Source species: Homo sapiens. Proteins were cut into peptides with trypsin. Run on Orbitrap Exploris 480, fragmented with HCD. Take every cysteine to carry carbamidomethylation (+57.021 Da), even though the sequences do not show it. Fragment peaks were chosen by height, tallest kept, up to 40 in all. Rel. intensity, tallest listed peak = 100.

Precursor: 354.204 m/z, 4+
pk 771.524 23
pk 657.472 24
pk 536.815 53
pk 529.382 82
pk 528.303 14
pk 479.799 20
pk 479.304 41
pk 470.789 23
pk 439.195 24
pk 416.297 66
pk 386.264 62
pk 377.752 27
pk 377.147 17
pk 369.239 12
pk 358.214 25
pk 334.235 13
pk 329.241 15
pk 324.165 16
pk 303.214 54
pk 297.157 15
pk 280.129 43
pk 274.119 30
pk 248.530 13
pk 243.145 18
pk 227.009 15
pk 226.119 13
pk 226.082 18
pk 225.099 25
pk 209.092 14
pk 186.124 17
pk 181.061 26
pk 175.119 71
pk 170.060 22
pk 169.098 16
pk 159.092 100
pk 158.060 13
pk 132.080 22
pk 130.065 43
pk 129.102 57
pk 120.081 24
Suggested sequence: QNVDWNKLIKR - near certain, 99%
Mods: none
Matched intensity: 64%
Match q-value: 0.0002
From protein: Histone acetyltransferase KAT6A (KAT6A, Q92794)
Protein positions: 95-105
Taxon: Homo sapiens
Peak labels: 175.119 -> y1, 303.214 -> y2, 416.297 -> y3, 529.382 -> y4, 657.472 -> y5, 329.241 -> y5^2+, 771.524 -> y6, 386.264 -> y6^2+, 479.304 -> y7^2+, 536.815 -> y8^2+, 358.214 -> y8^3+, 377.752 -> y6-17^2+, 470.789 -> y7-17^2+, 528.303 -> y8-17^2+, 225.099 -> b2-18, 226.082 -> b2-17, 324.165 -> b3-18, 439.195 -> b4-18, 243.145 -> int. NK, 159.092 -> imm(W)